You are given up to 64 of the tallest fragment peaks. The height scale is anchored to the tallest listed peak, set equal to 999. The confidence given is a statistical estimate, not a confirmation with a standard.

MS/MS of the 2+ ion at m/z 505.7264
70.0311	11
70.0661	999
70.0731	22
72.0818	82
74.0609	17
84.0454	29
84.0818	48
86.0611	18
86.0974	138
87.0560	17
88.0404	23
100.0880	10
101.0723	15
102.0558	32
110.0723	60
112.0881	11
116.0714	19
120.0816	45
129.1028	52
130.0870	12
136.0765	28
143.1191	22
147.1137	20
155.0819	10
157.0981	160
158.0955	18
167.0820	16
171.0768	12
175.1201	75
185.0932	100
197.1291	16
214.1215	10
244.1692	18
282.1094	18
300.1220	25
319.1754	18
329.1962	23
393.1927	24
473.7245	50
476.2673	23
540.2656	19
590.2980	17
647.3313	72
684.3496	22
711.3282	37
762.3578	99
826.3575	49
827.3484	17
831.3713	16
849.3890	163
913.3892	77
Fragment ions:
- y1, 175.12
- y3, 393.19
- y4, 540.27
- y6, 711.33
- y7, 826.36
- y8, 913.39
- b2, 185.09
- b3, 300.12
- y1-NH3, 158.10
- y3-CH4SO, 329.20
- y4-CH4SO, 476.27
- y6-CH4SO, 647.33
- y7-CH4SO, 762.36
- y8-CH4SO, 849.39
- b2-H2O, 167.08
- b3-H2O, 282.11
- a2, 157.10
- precursor-CH4SO 2+, 473.72
- P immonium, 70.07
- N immonium, 87.06
- D immonium, 88.04
- R-NH3 immonium, 112.09
- F immonium, 120.08
Peptide matches:
1. PSDGNFAM(+15.99)R [high, 99%]
Modifications: oxidation on M8; Formula: C41H63N13O15S; Intensity explained: 73%; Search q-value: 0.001; Protein: Aromatic-L-amino-acid decarboxylase (DDC, P20711); Protein positions: 210-218; Taxon: Homo sapiens; Neutral mass: 1009.438 Da; Termini: one end was not made by the enzyme; Order not shown by the fragments: G4-N5, A7-M8

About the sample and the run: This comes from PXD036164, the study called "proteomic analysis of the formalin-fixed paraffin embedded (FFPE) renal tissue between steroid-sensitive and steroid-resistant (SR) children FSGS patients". In terms of species, the sample is from Homo sapiens. Recorded for this sample: material: kidney biopsy, formalin-fixed paraffin-embedded; clinical group: focal segmental glomerulosclerosis (children). Digestion: trypsin. Precursors were fragmented using HCD; instrument: Q Exactive HF.